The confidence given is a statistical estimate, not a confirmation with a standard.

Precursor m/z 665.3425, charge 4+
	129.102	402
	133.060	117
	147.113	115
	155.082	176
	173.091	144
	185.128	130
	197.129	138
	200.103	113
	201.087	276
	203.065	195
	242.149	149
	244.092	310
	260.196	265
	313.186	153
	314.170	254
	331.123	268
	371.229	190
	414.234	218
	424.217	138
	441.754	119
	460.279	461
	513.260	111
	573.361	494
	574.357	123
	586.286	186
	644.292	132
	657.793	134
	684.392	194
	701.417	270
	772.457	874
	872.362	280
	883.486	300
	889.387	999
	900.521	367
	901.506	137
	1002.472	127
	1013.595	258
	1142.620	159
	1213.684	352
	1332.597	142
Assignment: [Carbamyl]-KLEGDSTDLSDQIAELQAQIAELK, tentative, 55% or something unlisted, tentative, 45%
Fragment annotation: y1-H2O (129.102), y1 (147.113), int. AE-CO (173.091), int. IA (185.128), int. QA (200.103), int. AE (201.087), int. DS (203.065), int. QI (242.149), int. DQ (244.092), y2 (260.196), int. QIA (313.186), int. IAE (314.170), int. SDQ (331.123), y3-H2O (371.229), b3 (414.234), y8-H2O++ (441.754), y4 (460.279), y5 (573.361), b5 (586.286), b12-H2O++ (657.793), y6-NH3 (684.392), y6 (701.417), y7 (772.457), b8-NH3 (872.362), y8-NH3 (883.486), b8 (889.387), y8 (900.521), b9 (1002.472), y9 (1013.595), y10 (1142.620), y11 (1213.684), b12 (1332.597)

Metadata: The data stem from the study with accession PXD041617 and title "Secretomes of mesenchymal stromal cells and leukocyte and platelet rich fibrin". This sample is of Homo sapiens origin. Conditioned media (48 h supplement-free culture or L-PRF), 3 kDa ultrafiltration, BCA assay, 10 µg protein trypsin digested; 0.5 µg peptides on Ultimate 3000 nano-LC with Orbitrap Exploris 480, label-free quantitation. Conditions of this sample: material: L-PRF conditioned medium; extract: conditioned medium, 3 kDa ultrafiltration. enzyme=trypsin. Peptides were fragmented with HCD.